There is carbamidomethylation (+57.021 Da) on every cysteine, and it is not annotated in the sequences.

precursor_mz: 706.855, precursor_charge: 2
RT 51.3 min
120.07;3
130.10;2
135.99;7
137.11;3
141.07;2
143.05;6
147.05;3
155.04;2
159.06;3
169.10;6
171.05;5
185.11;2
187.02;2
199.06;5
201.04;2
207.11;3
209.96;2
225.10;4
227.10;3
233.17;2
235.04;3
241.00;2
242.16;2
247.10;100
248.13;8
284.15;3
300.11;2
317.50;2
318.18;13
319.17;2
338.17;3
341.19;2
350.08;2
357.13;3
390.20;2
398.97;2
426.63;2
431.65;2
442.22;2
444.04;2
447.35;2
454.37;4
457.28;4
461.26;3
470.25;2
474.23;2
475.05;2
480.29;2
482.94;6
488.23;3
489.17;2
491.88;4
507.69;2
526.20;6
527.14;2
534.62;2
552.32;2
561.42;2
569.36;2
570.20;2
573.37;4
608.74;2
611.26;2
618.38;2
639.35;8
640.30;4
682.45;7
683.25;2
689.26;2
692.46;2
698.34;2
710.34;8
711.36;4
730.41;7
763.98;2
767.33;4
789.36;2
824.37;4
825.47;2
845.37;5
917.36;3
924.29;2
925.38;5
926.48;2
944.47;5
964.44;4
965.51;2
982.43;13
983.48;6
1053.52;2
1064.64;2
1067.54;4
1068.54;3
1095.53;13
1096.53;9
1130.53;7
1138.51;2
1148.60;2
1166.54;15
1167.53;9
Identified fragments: 247.10: y2+ +PM, 318.18: y3+ +A, 488.23: y5+ +GI, 225.10: b2+ +SH, 338.17: b3+ +L, 526.20: b5+ +GM, 639.35: b6+ +I, 710.34: b7+ +A, 767.33: b8+ +G, 824.37: b9+ +G, 925.38: b10+ +T, 982.43: b11+ +G, 1095.53: b12+ +I, 1166.54: b13+ +A, 300.11: y3-H2O+, 470.25: y5-H2O+, 207.11: b2-H2O+, 964.44: b11-H2O+, 1148.60: b13-H2O+, 611.26: a6+, 1067.54: a12+, 527.14: b5+ iso1, 640.30: b6+ iso1, 711.36: b7+ iso1, 825.47: b9+ iso1, 926.48: b10+ iso1, 965.51: b11-H2O+ iso1, 983.48: b11+ iso1, 1096.53: b12+ iso1, 1167.53: b13+ iso1
Sequences that fit: {"SHLGMIAGGTGIAPM": "99%"}
Backbone bonds with an ion: 11 of 14; Organism: Saccharomyces cerevisiae; Residues the ladder does not order: S1-H2, G4-M5, P14-M15

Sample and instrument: This sample is of Saccharomyces cerevisiae origin. The study asks whether the conserved aspartic protease Ddi1 helps repair DNA-protein crosslinks in budding yeast. Chromatin from yeast lacking WSS1 and DDI1, complemented with either wild-type DDI1 or the protease-dead ddi1-D220A and treated with hydroxyurea, was compared by SILAC proteomics. The sample: material: chromatin fraction. Cleavage enzyme: trypsin. Instrument = Orbitrap Fusion; fragmentation = HCD. MS2 resolution: low (0.5 m/z tolerance).